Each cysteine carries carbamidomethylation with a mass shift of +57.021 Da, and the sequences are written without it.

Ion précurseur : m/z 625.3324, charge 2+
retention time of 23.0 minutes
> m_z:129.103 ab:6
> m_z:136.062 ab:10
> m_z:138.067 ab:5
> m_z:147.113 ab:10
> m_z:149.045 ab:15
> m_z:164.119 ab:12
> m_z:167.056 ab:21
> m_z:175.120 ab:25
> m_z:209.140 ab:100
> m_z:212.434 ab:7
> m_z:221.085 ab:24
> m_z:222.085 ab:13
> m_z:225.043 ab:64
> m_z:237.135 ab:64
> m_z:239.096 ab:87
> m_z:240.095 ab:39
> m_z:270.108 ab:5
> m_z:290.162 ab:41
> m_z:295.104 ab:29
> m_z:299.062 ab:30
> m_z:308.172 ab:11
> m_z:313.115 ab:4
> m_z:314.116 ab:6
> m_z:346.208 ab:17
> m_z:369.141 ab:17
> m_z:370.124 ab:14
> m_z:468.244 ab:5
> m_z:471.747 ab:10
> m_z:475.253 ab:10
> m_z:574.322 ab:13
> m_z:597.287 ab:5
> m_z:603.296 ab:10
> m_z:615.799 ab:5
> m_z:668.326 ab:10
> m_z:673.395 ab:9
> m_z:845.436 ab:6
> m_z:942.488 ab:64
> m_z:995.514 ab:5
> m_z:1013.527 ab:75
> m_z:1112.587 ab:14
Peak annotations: 147.113 = y1 | 346.208 = y4 | 475.253 = y5 | 574.322 = y6 | 673.395 = y7 | 845.436 = y9 | 942.488 = y10 | 471.747 = y10++ | 1013.527 = y11 | 1112.587 = y12 | 237.135 = b2 | 308.172 = b3 | 129.103 = y1-H2O | 995.514 = y11-H2O | 290.162 = b3-H2O | 209.140 = a2 | 270.108 = internal PGD | 468.244 = internal PGDVV | 597.287 = internal PGDVVE
Putative peptide: HVAPGDVVEAGAK - confident
Modified residues: none; Molecular formula: C54H88N16O18; Calculated monoisotopic mass: 1248.6463 Da; Precursor error: +3.2 ppm; Explained intensity: 51%; Organism: Brucella abortus; Precursor neutral mass: 1248.650 Da; Termini: one end was not made by the enzyme; Order not fixed by the main ion series: G5-D6, A10-A12

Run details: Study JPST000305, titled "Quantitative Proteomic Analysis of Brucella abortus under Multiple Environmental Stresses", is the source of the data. Species of origin: Brucella abortus. The sample: strain: 104-M; material: cells. The proteins underwent trypsin digestion. The mass spectrometer was Q Exactive.